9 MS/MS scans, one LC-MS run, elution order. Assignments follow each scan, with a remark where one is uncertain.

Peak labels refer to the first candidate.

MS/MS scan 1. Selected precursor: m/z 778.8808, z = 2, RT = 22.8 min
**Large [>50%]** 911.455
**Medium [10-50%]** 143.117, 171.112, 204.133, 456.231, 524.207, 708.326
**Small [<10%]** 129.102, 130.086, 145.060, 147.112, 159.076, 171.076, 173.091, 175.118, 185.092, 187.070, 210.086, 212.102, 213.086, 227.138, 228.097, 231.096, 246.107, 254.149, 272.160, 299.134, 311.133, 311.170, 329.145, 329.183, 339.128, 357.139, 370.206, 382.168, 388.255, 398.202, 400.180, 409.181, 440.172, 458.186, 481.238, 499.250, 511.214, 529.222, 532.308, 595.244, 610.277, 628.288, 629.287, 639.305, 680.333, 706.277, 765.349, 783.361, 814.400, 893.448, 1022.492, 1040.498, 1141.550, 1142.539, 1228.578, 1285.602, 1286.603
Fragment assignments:
| m/z | ion |
|---|---|
| 129.102 | y1-H2O |
| 130.086 | y1-NH3 |
| 143.117 | a2 |
| 145.060 | GS internal |
| 147.112 | y1 |
| 159.076 | TG internal |
| 171.112 | b2 |
| 173.091 | AT internal |
| 187.070 | DA internal |
| 204.133 | y2 |
| 213.086 | TE-H2O internal |
| 228.097 | TGS-H2O internal |
| 231.096 | TE internal |
| 246.107 | TGS internal |
| 254.149 | b3-H2O |
| 272.160 | b3 |
| 311.170 | b4-H2O |
| 329.183 | b4 |
| 388.255 | y4 |
| 398.202 | b5-H2O |
| 409.181 | PGTH(ox) internal |
| 456.231 | y9++ |
| 499.250 | b6-H2O |
| 524.207 | PGTH(ox)D internal |
| 595.244 | PGTH(ox)DA internal |
| 628.288 | b7-H2O |
| 639.305 | y6-NH3 |
| 814.400 | y8 |
| 893.448 | y9-H2O |
| 911.455 | y9 |
| 1022.492 | y10-H2O |
| 1040.498 | y10 |
| 1141.550 | y11 |
| 1228.578 | y12 |
| 1285.602 | y13 |
| 1286.603 | y13 13C |
Suggested sequence: VATGSTEPGTH(ox)DALGK
Posterior probability: 0.60
Other contenders: VATGSTEP(ox)GTHDALGK (0.10)
Same sequence; the site is what is uncertain.

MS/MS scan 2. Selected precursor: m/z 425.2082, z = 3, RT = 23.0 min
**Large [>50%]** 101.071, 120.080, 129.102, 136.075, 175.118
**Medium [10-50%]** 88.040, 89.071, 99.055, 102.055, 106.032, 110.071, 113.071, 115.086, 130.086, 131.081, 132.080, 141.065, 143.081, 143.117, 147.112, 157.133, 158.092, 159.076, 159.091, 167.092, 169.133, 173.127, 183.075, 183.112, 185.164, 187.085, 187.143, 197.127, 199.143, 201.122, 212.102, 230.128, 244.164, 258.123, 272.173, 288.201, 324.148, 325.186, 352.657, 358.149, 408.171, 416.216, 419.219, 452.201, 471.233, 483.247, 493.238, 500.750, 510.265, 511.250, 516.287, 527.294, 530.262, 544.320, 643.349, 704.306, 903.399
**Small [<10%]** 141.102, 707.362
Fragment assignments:
| m/z | ion |
|---|---|
| 88.040 | imm(D) |
| 101.071 | imm(Q) |
| 110.071 | imm(H) |
| 136.075 | imm(Y) |
| 158.092 | y1-NH3 |
| 159.091 | imm(W) |
| 175.118 | y1 |
| 230.128 | a2 |
| 258.123 | b2 |
| 324.148 | y4++ |
| 352.657 | y5++ |
| 408.171 | y6-NH3++ |
| 452.201 | y7++ |
| 704.306 | y5 |
| 903.399 | y7 |
Suggested sequence: AWIAQGH(cam)YDR
Posterior probability: 0.45
Other contenders: AWIAQGHYD(cam)R (0.20)
Same sequence; the site is what is uncertain.

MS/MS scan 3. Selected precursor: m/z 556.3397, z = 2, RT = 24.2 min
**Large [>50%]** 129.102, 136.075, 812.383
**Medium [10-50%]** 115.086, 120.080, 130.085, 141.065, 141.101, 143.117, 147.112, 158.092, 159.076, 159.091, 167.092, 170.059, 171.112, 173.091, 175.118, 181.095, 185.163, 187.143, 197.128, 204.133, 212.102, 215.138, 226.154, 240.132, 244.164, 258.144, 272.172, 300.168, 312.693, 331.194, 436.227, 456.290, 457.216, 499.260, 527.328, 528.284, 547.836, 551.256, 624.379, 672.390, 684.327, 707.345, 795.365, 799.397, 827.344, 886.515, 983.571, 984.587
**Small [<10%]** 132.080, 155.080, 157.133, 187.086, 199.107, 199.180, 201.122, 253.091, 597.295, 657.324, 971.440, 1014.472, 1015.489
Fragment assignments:
| m/z | ion |
|---|---|
| 129.102 | y1-H2O |
| 130.085 | y1-NH3 |
| 147.112 | y1 |
| 226.154 | b2 |
| 244.164 | y2 |
| 331.194 | y3 |
| 672.390 | y6 |
| 886.515 | y8 |
| 983.571 | y9 |
Suggested sequence: KPTILIDSPK
Posterior probability: 0.85

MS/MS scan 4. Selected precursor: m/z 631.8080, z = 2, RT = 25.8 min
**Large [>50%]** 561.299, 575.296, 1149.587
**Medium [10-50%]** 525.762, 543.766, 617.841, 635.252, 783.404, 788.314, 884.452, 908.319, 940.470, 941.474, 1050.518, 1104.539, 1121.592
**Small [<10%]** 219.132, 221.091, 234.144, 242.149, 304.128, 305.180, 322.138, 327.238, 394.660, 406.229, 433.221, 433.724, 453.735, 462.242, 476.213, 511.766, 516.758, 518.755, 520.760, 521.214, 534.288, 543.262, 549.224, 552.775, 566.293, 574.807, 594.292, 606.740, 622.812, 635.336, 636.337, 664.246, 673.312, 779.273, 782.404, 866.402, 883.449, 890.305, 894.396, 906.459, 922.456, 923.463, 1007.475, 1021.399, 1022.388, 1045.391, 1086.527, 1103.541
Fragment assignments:
| m/z | ion |
|---|---|
| 234.144 | y2 |
| 304.128 | b3-H2O |
| 305.180 | y3 |
| 322.138 | b3 |
| 406.229 | y4 |
| 433.221 | y8-H2O++ |
| 433.724 | y8-H2O++ 13C |
| 534.288 | y5 |
| 543.262 | y10-H2O++ |
| 543.766 | y10-H2O++ 13C |
| 635.336 | y6 |
| 636.337 | y6 13C |
| 782.404 | y7 |
| 783.404 | y7 13C |
| 883.449 | y8 |
| 884.452 | y8 13C |
| 922.456 | y9-H2O |
| 923.463 | y9-H2O 13C |
| 940.470 | y9 |
| 941.474 | y9 13C |
| 1103.541 | y10 |
| 1104.539 | y10 13C |
Suggested sequence: SAYGTFTQTASK with an M+1 precursor
Posterior probability: 0.90

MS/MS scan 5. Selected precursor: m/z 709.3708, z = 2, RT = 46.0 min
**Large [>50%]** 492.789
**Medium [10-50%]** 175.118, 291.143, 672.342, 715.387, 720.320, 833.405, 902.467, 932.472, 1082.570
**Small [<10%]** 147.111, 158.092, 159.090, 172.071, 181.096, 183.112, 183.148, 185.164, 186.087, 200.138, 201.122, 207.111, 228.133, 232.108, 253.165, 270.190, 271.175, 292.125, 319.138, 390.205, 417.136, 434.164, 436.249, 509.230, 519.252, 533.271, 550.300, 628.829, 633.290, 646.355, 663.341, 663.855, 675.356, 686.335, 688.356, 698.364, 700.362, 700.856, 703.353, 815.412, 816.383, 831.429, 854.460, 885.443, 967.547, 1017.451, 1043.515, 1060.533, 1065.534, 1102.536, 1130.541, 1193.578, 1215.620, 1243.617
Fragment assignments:
| m/z | ion |
|---|---|
| 158.092 | y1-NH3 |
| 172.071 | b1 |
| 175.118 | y1 |
| 270.190 | y2-H2O |
| 271.175 | y2-NH3 |
| 291.143 | a2 |
| 319.138 | b2 |
| 417.136 | b3-NH3 |
| 434.164 | b3 |
| 436.249 | y7++ |
| 492.789 | y8++ |
| 509.230 | b8++ |
| 550.300 | y9++ |
| 675.356 | a5 |
| 698.364 | y6-NH3 |
| 700.362 | precursor-H2O++ |
| 700.856 | precursor-NH3++ |
| 703.353 | b5 |
| 715.387 | y6 |
| 854.460 | y7-NH3 |
| 967.547 | y8-NH3 |
| 1017.451 | b8 |
| 1082.570 | y9-NH3 |
| 1102.536 | a9 |
| 1130.541 | b9 |
| 1215.620 | a10 |
| 1243.617 | b10 |
Suggested sequence: (cam)-NFDLRPGC(cam)IIR
Posterior probability: 0.80

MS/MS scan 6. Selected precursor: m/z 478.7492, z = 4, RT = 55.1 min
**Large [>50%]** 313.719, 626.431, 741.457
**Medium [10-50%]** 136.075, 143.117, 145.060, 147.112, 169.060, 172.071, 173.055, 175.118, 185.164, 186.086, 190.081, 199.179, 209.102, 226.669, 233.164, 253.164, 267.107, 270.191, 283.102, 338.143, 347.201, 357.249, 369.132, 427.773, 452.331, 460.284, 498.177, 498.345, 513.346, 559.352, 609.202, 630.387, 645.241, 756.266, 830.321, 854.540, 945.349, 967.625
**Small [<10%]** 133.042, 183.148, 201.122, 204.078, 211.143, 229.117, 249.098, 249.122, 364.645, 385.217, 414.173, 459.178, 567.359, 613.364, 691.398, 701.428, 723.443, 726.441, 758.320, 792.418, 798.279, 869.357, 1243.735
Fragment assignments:
| m/z | ion |
|---|---|
| 133.042 | imm(C(cam)) |
| 145.060 | a2 |
| 147.112 | y1 |
| 173.055 | b2 |
| 183.148 | PL-CO internal |
| 186.086 | GQ internal |
| 201.122 | LD-CO internal |
| 209.102 | AH internal |
| 211.143 | PL internal |
| 229.117 | LD internal |
| 249.098 | HE-H2O internal |
| 267.107 | HE internal |
| 270.191 | LR internal |
| 283.102 | b3-H2O |
| 313.719 | y5++ |
| 338.143 | AHE internal |
| 357.249 | y3 |
| 369.132 | C(cam)AH internal |
| 385.217 | DLR internal |
| 414.173 | HEF internal |
| 427.773 | y7++ |
| 498.177 | C(cam)AHE internal |
| 513.346 | y4 |
| 613.364 | y10-H2O++ |
| 626.431 | y5 |
| 723.443 | y6-H2O |
| 741.457 | y6 |
| 798.279 | b7 |
| 854.540 | y7 |
| 945.349 | b8 |
| 967.625 | y8 |
| 1243.735 | y10 |
Suggested sequence: N(deam)GQC(cam)AHEFILDLRPLK
Posterior probability: 0.80
Other contenders: NGQ(deam)C(cam)AHEFILDLRPLK (0.05)
Same sequence; the site is what is uncertain.

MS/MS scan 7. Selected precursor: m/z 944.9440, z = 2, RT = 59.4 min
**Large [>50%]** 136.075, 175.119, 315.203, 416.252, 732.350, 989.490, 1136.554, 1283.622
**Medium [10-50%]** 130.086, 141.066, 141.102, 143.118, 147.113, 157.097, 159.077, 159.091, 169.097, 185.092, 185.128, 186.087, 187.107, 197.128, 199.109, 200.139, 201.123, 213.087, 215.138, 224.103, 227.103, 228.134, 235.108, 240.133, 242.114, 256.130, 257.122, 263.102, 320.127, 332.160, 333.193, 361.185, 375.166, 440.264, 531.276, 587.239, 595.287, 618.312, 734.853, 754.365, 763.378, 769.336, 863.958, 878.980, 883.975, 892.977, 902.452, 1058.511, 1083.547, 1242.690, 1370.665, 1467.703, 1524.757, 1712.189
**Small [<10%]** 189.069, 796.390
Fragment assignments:
| m/z | ion |
|---|---|
| 130.086 | y1-NH3 |
| 141.066 | TG-H2O internal |
| 141.102 | PA-CO internal |
| 147.113 | y1 |
| 157.097 | PS-CO internal |
| 159.077 | TG internal |
| 169.097 | PA internal |
| 185.092 | PS internal |
| 199.109 | TP internal |
| 200.139 | y2-H2O |
| 201.123 | y2-NH3 |
| 224.103 | GPS-H2O internal |
| 228.134 | IN internal |
| 235.108 | a2 |
| 242.114 | GPS internal |
| 256.130 | TGP internal |
| 263.102 | b2 |
| 315.203 | y3 |
| 332.160 | PSF internal |
| 416.252 | y4 |
| 531.276 | y5 |
| 587.239 | b6-H2O |
| 618.312 | y6 |
| 732.350 | y7 |
| 754.365 | y15-NH3++ |
| 902.452 | y9 |
| 989.490 | y10 |
| 1136.554 | y11 |
| 1283.622 | y12 |
| 1370.665 | y13 |
| 1467.703 | y14 |
Suggested sequence: FDTGPSFFSGINSDTPAK with an M+1 precursor
Posterior probability: 0.99

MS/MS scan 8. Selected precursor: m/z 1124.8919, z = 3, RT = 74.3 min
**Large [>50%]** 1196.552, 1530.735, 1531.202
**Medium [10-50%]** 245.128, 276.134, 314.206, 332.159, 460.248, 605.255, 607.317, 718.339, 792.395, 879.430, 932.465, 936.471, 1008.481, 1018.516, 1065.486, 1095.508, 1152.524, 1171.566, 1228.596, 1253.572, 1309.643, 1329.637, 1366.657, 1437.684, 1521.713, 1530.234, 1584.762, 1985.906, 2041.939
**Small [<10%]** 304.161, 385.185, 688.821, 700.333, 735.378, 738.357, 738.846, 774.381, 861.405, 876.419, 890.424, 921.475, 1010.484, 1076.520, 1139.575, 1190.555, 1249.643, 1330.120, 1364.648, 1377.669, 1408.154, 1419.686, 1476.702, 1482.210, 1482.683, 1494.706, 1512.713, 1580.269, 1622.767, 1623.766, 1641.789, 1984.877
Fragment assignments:
| m/z | ion |
|---|---|
| 245.128 | PF internal |
| 276.134 | FQ internal |
| 304.161 | y2 |
| 314.206 | b3 |
| 332.159 | PFS internal |
| 460.248 | y4 |
| 605.255 | PFSASD internal |
| 607.317 | y5 |
| 718.339 | y6-NH3 |
| 735.378 | y6 |
| 774.381 | y7-H2O |
| 792.395 | y7 |
| 861.405 | y8-H2O |
| 879.430 | y8 |
| 1008.481 | y9 |
| 1076.520 | y19-H2O++ |
| 1095.508 | y10 |
| 1139.575 | b21++ |
| 1171.566 | y21++ |
| 1196.552 | y11 |
| 1309.643 | y12 |
| 1364.648 | y25++ |
| 1408.154 | y26++ |
| 1419.686 | y13-H2O |
| 1437.684 | y13 |
| 1476.702 | b28-H2O++ |
| 1521.713 | y28-NH3++ |
| 1530.234 | y28++ |
| 1530.735 | y28++ 13C |
| 1584.762 | y14 |
| 2041.939 | y18 |
Suggested sequence: TLVPFSASDITAKGD(cam)EVFQLTSESGQFGVER
Posterior probability: 0.35
Other contenders: TLVPFSASDITAKGDE(cam)VFQLTSESGQFGVER (0.30); TLVPFSASDITAKGDEVFQLTSE(cam)SGQFGVER (0.05)
Same sequence; the site is what is uncertain.

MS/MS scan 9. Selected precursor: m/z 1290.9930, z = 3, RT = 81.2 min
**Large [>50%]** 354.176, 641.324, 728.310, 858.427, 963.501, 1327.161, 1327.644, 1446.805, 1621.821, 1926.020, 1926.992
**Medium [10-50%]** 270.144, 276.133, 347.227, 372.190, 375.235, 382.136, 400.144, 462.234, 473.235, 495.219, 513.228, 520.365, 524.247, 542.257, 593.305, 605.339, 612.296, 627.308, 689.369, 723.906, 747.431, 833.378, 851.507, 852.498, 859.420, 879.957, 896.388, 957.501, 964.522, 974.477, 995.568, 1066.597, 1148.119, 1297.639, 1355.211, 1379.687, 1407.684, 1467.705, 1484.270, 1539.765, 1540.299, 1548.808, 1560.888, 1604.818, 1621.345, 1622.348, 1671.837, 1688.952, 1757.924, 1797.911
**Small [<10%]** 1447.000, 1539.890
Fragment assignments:
| m/z | ion |
|---|---|
| 347.227 | y3 |
| 400.144 | b5-H2O |
| 513.228 | b6-H2O |
| 612.296 | b7-H2O |
| 723.906 | y13++ |
| 851.507 | y7 |
| 995.568 | y18++ |
| 1066.597 | y20++ |
| 1148.119 | y21++ |
| 1355.211 | y25++ |
| 1446.805 | y13 |
| 1621.345 | y29++ |
| 1688.952 | y15 |
Suggested sequence: SEGGSIVFQEQEGIDYAATTVQ(deam)LPGGERVPFLFTVK
Posterior probability: 0.75

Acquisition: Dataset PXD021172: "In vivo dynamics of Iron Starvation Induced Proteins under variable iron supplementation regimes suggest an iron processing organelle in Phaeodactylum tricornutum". The sample analysed here came from Phaeodactylum tricornutum. Conditions of this sample: material: cells. Protein digestion was performed with trypsin. MS used: Q Exactive Plus.